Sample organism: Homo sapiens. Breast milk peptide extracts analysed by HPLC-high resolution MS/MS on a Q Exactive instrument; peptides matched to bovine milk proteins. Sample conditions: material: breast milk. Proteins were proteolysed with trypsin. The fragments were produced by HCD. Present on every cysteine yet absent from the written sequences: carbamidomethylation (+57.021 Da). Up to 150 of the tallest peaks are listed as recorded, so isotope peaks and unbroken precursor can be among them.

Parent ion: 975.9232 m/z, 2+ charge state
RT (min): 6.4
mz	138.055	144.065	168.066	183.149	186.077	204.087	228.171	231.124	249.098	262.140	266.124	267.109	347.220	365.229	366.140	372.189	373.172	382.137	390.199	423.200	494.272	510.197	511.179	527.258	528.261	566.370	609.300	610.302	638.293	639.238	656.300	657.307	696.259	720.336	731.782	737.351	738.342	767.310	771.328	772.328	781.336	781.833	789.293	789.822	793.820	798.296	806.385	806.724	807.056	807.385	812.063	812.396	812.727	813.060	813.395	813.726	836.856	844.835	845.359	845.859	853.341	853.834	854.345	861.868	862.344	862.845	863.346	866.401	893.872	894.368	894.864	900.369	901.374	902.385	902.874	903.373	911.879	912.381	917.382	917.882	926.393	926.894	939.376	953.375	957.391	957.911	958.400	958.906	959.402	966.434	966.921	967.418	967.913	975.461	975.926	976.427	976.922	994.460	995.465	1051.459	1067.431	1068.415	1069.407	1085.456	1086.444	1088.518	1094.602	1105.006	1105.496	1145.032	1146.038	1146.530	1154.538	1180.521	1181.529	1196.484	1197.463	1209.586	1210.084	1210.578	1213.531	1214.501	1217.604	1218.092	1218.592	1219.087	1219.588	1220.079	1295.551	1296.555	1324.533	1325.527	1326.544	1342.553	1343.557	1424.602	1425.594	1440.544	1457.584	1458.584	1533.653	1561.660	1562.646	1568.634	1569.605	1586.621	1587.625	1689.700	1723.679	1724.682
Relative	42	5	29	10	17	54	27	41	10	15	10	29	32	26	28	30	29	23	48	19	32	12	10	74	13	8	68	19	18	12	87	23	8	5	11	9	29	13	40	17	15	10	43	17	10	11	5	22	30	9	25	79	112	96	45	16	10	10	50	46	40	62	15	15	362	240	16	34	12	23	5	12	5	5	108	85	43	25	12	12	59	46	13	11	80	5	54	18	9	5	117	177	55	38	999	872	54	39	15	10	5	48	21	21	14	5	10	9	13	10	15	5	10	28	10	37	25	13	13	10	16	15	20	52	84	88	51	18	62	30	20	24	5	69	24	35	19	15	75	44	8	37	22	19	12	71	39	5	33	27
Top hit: VKHEDQQ[Deamidated]QGEDEHQDK
Estimated confidence: 90%
Runners-up: VKHEDQ[Deamidated]QQGEDEHQDK (confidence 10%)
The site of the modification is ambiguous.
PTMs: deamidation on Q7 | Molecular formula: C78H119N25O34 | Intensity explained: 77% | Protein match: Beta-casein (CSN2, P05814) | Location: 39-54 | Protein's organism: Homo sapiens | Precursor neutral mass: 1949.832 Da | Residues whose order the peaks leave open: none
Explained peaks for the first candidate: {"228.17": "b2", "249.10": "internal HE-18", "262.14": "y2", "266.12": "internal HQ", "267.11": "internal HE", "347.22": "b3-18", "365.23": "b3", "372.19": "y3-18", "373.17": "y3-17", "382.14": "internal HED", "390.20": "y3", "494.27": "b4", "510.20": "internal HEDQ", "511.18": "internal EDEH", "527.26": "y4", "528.26": "y4 M+1", "609.30": "b5", "610.30": "b5 M+1", "638.29": "y5-18", "656.30": "y5", "657.31": "y5 M+1", "720.34": "b6-17", "771.33": "y6", "772.33": "y6 M+1", "781.34": "b13^2", "781.83": "b13^2 M+1", "793.82": "y13^2", "845.36": "b14^2", "845.86": "b14^2 M+1", "853.34": "y14-18^2", "853.83": "y14-17^2", "862.34": "y14^2", "862.85": "y14^2 M+1", "863.35": "y14^2 M+2", "866.40": "b7", "893.87": "b15-18^2", "894.37": "b15-17^2", "894.86": "b15-17^2 M+1", "900.37": "y7", "901.37": "y7 M+1", "902.39": "y7 M+2", "902.87": "b15^2", "903.37": "b15^2 M+1", "917.38": "y15-18^2", "917.88": "y15-18^2 M+1", "926.39": "y15^2", "926.89": "y15^2 M+1", "939.38": "y8-18", "957.39": "y8", "958.40": "y8 M+1", "959.40": "y8 M+2", "966.92": "precursor-18^2", "967.42": "precursor-17^2", "967.91": "precursor-17^2 M+1", "975.93": "precursor^2", "976.43": "precursor^2 M+1", "976.92": "precursor^2 M+2", "994.46": "b8", "995.47": "b8 M+1", "1067.43": "y9-18", "1068.42": "y9-17", "1085.46": "y9", "1180.52": "b10", "1181.53": "b10 M+1", "1196.48": "y10-18", "1197.46": "y10-17", "1214.50": "y10", "1295.55": "b11", "1296.56": "b11 M+1", "1324.53": "y11-18", "1325.53": "y11-17", "1342.55": "y11", "1343.56": "y11 M+1", "1424.60": "b12", "1425.59": "b12 M+1", "1440.54": "y12-17", "1457.58": "y12", "1458.58": "y12 M+1", "1533.65": "a13", "1561.66": "b13", "1569.61": "y13-17", "1586.62": "y13", "1587.63": "y13 M+1", "1689.70": "b14", "1723.68": "y14", "1724.68": "y14 M+1"}